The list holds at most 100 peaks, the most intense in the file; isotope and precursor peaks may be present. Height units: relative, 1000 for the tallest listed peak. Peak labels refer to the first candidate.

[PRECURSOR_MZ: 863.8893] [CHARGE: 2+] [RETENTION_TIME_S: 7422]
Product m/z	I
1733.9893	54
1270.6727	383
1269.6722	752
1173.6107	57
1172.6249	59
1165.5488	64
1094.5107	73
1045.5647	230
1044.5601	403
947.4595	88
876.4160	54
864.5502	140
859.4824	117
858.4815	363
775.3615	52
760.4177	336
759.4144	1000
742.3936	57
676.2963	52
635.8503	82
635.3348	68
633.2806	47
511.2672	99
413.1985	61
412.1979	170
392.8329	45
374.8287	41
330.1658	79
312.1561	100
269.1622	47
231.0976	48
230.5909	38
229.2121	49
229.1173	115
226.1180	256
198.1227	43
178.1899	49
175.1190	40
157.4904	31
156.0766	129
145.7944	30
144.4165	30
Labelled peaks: 156.0766 y1, 269.1622 y2, 676.2963 y5, 775.3615 y6, 876.4160 y7, 947.4595 y8, 1094.5107 y9, 1165.5488 y10
Match: SGIGSC(cam)AFATVEDYLH
How sure: 0.90
Theoretical neutral mass: 1725.7668 Da | Precursor error: -1.6 ppm | Matched intensity: 9% | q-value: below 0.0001 | Protein: Ran-binding protein 9 (RANBP9, Q96S59) | Observed mass: 1725.764 Da | Stretches of unproven order: S1-C6, E12-Y14

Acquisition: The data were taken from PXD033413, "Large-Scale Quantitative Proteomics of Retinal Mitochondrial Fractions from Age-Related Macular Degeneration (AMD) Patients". Organism of origin: Homo sapiens. Sample conditions: material: retinal pigment epithelium, organelle-enriched fraction; clinical group: no AMD (Minnesota Grading System stage 1). enzyme=trypsin. MS instrument: Orbitrap Fusion Lumos.